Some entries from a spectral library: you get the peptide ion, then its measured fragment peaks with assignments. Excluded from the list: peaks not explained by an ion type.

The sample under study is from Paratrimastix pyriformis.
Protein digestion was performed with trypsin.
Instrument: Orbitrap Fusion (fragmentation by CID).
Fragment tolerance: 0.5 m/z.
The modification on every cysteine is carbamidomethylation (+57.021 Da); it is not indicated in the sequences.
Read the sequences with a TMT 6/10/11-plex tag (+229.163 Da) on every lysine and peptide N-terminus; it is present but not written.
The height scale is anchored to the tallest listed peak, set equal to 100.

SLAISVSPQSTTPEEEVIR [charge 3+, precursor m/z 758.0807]
444.5 / 9 "b(7)++"
486.7 / 4 "y(8)++"
501.2 / 3 "b(3)+"
600.3 / 9 "b(10)++"
614.3 / 11 "b(4)+"
615.3 / 4 "b(4)+ isotope"
627.3 / 4 "y(5)-H2O+"
645.2 / 3 "y(5)+"
650.9 / 6 "b(11)++"
683.4 / 9 "b(5)-H2O+"
684.5 / 9 "y(12)-H2O++"
692.4 / 68 "b(12)-H2O++"
693.5 / 100 "y(12)++"
701.6 / 17 "b(12)++"
786.6 / 3 "y(14)++"
800.4 / 19 "b(6)+"
801.5 / 9 "b(6)+ isotope"
871.4 / 46 "y(7)+"
872.5 / 31 "y(7)+ isotope"
887.4 / 42 "b(7)+"
888.5 / 18 "b(7)+ isotope"
972.4 / 20 "y(8)+"
973.6 / 11 "y(8)+ isotope"
992.9 / 3 "b(17)++"
1112.7 / 3 "b(9)+"
1160.5 / 4 "y(10)+"
1385.7 / 3 "y(12)+"
1386.8 / 3 "y(12)+ isotope"
Posterior probability: 0.99

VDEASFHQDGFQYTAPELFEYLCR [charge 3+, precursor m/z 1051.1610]
444.3 / 9 "b(2)+"
572.3 / 15 "b(8)++"
614.1 / 16 "y(9)++"
630.0 / 26 "b(9)++"
658.4 / 20 "b(10)++"
731.5 / 15 "b(5)+"
732.2 / 19 "b(11)++"
740.3 / 13 "y(5)+"
795.9 / 58 "b(12)++"
877.8 / 62 "b(13)++"
918.8 / 43 "y(14)++"
928.2 / 15 "b(14)++"
941.9 / 12 "y(23)+++"
954.9 / 92 "b(15)-H2O++ or b(15)-NH3++"
963.7 / 42 "b(15)++"
1000.7 / 12 "y(7)+"
1015.4 / 15 "b(7)+"
1016.5 / 9 "b(7)+ isotope"
1125.5 / 9 "b(8)-H2O+"
1226.6 / 100 "y(9)+"
1227.6 / 73 "y(9)+ isotope"
1254.8 / 10 "y(20)++"
1297.7 / 30 "y(10)+"
1298.7 / 16 "y(10)+ isotope"
1398.8 / 38 "y(11)+"
1399.7 / 30 "y(11)+ isotope"
1561.8 / 20 "y(12)+"
1562.7 / 20 "y(12)+ isotope"
1689.7 / 12 "y(13)+"
1690.8 / 9 "y(13)+ isotope"
Posterior probability: 0.99

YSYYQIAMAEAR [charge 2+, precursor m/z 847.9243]
246.1 / 11 "y(2)+"
365.2 / 16 "a(1)+"
393.2 / 31 "b(1)+"
446.2 / 8 "y(4)+"
452.3 / 5 "a(2)+"
480.2 / 21 "b(2)+"
615.3 / 16 "a(3)+"
643.3 / 56 "b(3)+"
644.3 / 5 "b(3)+ isotope"
648.2 / 35 "y(6)+"
761.4 / 22 "y(7)+"
806.5 / 45 "b(4)+"
839.1 / 55 "prec-H2O++"
889.4 / 27 "y(8)+"
934.4 / 60 "b(5)+"
1047.6 / 49 "b(6)+"
1052.5 / 39 "y(9)+"
1053.5 / 7 "y(9)+ isotope"
1118.6 / 42 "b(7)+"
1215.7 / 32 "y(10)+"
1221.6 / 6 "a(8)+"
1249.7 / 27 "b(8)+"
1302.7 / 100 "y(11)+"
1320.7 / 27 "b(9)+"
1421.7 / 5 "a(10)+"
1449.8 / 75 "b(10)+"
1450.7 / 5 "b(10)+ isotope"
1520.8 / 21 "b(11)+"
1521.7 / 8 "b(11)+ isotope"
Posterior probability: 0.99